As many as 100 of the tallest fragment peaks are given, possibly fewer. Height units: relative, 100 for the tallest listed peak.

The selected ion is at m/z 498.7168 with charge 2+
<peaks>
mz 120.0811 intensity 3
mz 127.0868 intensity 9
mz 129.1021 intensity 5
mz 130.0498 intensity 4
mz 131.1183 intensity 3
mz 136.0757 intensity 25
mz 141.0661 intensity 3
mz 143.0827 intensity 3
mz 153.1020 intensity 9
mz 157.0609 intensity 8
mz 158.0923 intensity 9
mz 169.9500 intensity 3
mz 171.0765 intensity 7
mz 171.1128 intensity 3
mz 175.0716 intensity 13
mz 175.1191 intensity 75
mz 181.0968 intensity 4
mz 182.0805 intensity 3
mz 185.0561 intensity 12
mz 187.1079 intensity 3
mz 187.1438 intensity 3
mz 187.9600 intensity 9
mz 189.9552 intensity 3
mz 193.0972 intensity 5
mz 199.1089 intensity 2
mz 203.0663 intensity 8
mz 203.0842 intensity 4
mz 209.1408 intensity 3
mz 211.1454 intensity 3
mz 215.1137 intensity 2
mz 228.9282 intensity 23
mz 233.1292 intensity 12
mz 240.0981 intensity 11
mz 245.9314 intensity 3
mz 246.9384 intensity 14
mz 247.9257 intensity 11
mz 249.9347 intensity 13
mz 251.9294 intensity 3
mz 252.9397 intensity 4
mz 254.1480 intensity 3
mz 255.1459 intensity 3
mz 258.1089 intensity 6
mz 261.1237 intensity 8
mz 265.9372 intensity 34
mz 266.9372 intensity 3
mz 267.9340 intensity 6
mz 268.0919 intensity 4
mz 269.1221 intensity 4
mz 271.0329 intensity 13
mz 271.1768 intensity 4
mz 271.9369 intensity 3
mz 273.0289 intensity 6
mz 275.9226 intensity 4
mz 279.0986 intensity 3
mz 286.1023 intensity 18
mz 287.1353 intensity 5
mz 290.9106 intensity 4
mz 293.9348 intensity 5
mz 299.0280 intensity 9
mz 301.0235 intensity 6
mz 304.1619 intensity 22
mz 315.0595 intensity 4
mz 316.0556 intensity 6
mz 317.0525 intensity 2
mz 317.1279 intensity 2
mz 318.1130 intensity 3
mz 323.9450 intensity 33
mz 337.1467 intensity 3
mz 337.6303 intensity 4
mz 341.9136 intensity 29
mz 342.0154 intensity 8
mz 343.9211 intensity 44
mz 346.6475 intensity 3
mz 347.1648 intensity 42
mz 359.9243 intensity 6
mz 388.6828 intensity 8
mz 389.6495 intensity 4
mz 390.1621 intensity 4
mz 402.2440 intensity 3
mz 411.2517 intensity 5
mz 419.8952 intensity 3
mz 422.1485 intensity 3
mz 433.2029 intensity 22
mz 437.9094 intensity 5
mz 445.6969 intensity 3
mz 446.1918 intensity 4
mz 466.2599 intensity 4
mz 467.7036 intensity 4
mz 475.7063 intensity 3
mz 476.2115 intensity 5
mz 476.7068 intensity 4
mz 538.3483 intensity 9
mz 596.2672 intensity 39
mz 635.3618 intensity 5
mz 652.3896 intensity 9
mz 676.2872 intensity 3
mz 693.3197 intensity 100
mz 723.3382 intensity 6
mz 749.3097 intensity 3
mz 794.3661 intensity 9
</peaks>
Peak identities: 136.0757 imm Y | 158.0923 y_1-NH3 | 171.1128 internal TP-CO | 175.0716 a_2 | 175.1191 y_1 | 181.0968 internal TP-H2O | 185.0561 b_2-H2O | 199.1089 internal TP | 203.0663 b_2 | 233.1292 internal PY-CO | 261.1237 internal PY | 286.1023 b_3-H2O | 287.1353 y_2-NH3 | 304.1619 y_2 | 347.1648 y_5++ | 388.6828 y_6-H2O++ | 433.2029 y_3 | 596.2672 y_4 | 676.2872 y_5-NH3 | 693.3197 y_5 | 794.3661 y_6
Best hit: DSTPYEER (99%)
Calculated monoisotopic mass: 995.4196 Da
Precursor mass error: -0.6 ppm
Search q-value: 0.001
Protein's organism: Salpingoeca rosetta
Observed mass: 995.419 Da

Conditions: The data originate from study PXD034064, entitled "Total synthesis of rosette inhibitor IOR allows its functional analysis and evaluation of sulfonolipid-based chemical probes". For digestion, trypsin was used.